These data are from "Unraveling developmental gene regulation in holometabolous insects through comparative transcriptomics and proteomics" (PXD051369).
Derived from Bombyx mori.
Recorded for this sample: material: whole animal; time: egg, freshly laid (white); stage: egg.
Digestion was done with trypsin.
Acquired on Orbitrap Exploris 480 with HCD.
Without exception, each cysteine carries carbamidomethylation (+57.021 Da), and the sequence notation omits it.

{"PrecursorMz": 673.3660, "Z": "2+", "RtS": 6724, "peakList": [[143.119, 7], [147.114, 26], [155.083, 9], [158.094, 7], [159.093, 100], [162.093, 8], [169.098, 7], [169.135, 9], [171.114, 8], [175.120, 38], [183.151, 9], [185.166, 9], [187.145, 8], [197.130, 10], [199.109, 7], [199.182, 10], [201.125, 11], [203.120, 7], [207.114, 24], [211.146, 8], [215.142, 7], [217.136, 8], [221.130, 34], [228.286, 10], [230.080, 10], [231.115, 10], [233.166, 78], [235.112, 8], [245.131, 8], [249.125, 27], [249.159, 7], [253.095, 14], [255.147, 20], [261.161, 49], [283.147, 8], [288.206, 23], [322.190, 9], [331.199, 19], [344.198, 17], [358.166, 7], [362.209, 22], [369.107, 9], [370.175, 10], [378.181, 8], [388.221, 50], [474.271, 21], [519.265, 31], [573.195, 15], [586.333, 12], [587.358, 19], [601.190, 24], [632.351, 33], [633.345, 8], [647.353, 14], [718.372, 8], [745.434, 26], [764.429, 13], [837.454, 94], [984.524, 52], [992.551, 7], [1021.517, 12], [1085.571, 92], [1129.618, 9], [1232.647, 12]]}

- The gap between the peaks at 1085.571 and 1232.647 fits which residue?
  Spacing 147.076 -> phenylalanine (F), residue mass 147.068.

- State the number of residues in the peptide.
  Peptide length = 11 residues.

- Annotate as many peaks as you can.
  175.12 -> y1; 288.21 -> y2; 474.27 -> y4; 587.36 -> y5; 837.45 -> y7; 984.52 -> y8; 1085.57 -> y9; 1232.65 -> y10; 261.16 -> b2; 362.21 -> b3; 158.09 -> y1-NH3; 344.20 -> b3-H2O; 233.17 -> a2; 143.12 -> internal-LG-CO; 171.11 -> internal-LG; 201.13 -> internal-SL; 221.13 -> internal-FT-CO; 231.12 -> internal-FT-H2O; 249.13 -> internal-FT

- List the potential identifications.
  1. LFTFYSLGEIR: 99%